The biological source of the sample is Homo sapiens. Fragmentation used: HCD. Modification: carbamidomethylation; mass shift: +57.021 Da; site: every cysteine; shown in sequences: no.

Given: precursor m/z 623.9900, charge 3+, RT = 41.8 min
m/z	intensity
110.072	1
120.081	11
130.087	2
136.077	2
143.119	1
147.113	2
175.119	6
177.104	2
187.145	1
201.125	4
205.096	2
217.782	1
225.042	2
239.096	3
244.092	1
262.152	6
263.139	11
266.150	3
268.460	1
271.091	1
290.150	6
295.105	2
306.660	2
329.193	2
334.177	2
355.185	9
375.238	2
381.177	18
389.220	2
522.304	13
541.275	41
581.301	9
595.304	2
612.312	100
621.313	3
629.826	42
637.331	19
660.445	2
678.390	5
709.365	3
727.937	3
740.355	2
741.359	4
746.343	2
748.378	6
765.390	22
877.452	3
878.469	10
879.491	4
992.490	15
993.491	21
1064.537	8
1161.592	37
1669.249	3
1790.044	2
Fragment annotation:
  175.119 y1 +R
  262.152 y2 +S
  375.238 y3 +L
  522.304 y4 +F
  637.331 y5 +D
  765.390 y6 +Q
  878.469 y7 +L
  993.491 y8 +D
  1064.537 y9 +A
  1161.592 y10 +P
  581.301 y10++
  629.826 y11++ +P
  329.193 b3 +RAT
  541.275 b5 +PD
  612.312 b6 +A
  306.660 b6++
  709.365 b7 +P
  355.185 b7++
  877.452 b9 +PA
  992.490 b10 +D
  621.313 y11-NH3++
  201.125 int LS
  244.092 int QD
  266.150 int APP
  381.177 int PDAP
  120.081 F immonium
Likeliest peptide: RATPDAPPADLQDFLSR
Estimated confidence: very strong, 99%
PTMs: none
Calculated monoisotopic mass: 1868.9381 Da
Source protein: DnaJ homolog subfamily C member 14 (DNAJC14, Q6Y2X3)
Residues whose order the peaks leave open: R1-T3, P4-D5